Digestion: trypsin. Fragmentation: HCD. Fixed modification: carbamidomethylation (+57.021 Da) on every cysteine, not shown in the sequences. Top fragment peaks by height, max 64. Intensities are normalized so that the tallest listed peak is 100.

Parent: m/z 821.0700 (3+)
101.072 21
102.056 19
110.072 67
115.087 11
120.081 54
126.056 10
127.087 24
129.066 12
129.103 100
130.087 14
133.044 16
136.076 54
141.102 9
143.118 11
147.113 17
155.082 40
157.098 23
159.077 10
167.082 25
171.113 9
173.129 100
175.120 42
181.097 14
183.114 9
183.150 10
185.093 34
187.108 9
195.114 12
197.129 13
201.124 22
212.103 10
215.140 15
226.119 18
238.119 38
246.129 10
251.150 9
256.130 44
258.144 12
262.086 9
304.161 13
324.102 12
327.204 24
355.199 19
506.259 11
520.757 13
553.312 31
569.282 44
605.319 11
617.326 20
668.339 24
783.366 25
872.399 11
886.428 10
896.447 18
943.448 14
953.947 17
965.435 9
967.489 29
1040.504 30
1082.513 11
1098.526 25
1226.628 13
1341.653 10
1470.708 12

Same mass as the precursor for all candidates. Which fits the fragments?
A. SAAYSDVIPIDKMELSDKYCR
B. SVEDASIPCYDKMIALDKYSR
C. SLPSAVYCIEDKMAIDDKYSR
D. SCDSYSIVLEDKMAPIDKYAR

C (SLPSAVYCIEDKMAIDDKYSR). The number of matched b and y ions is 2 for A, 4 for B, 14 for C and 1 for D.

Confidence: 0.90
Fragment annotation:
ion	m/z
y1	175.120
y4	553.312
y5	668.339
y6	783.366
y7	896.447
y8	967.489
y9	1098.526
y10	1226.628
y11	1341.653
y12	1470.708
y14++	872.399
y15++	953.947
y18++	1082.513
b2	201.124
b2-H2O	183.114
a2	173.129
int(PSA-H2O)	238.119
int(PSA)	256.130
int(SAV)	258.144
int(PSAV)	355.199
imm(E)	102.056
imm(C(cam))	133.044
imm(Y)	136.076